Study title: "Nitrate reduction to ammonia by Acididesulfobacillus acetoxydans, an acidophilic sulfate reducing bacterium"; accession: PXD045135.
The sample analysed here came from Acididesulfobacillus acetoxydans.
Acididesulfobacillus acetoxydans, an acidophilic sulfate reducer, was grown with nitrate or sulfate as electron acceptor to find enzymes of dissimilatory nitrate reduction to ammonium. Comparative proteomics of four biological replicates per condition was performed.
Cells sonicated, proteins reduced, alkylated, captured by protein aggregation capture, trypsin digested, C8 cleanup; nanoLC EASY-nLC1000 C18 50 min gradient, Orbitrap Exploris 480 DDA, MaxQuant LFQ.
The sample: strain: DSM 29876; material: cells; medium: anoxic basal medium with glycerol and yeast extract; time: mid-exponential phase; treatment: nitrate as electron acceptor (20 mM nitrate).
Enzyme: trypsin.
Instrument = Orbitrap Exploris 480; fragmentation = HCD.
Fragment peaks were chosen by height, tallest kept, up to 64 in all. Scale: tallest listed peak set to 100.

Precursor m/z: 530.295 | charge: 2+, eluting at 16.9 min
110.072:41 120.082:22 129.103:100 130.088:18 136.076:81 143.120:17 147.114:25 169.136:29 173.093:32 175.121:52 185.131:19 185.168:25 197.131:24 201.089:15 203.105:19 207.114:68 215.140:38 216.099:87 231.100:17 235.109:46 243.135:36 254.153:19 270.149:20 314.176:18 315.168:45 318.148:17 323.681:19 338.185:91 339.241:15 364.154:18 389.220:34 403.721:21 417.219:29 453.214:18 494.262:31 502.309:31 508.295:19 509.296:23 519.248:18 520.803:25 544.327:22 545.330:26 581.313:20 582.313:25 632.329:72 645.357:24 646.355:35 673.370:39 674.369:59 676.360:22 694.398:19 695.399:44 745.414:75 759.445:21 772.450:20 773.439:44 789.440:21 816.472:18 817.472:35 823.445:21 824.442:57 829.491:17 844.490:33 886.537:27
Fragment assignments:
y1-H2O 129.103
b2 216.099
y7 745.414
y6 632.329
b3 315.168
y8 844.490
y1 147.114
y5 519.248
y1-NH3 130.088
Suggested sequence: TNVILDAEGK (0.90)
Mods: none | Elemental formula: C45H78N12O17 | Monoisotopic mass: 1058.5608 Da | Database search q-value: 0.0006 | Protein match: Alkyl hydroperoxide reductase subunit C-like protein (DEACI_2632, A0A8S0X5W7) | Species: Acididesulfobacillus acetoxydans | Neutral mass: 1058.575 Da | Order not fixed by the main ion series: T1-N2, D6-G9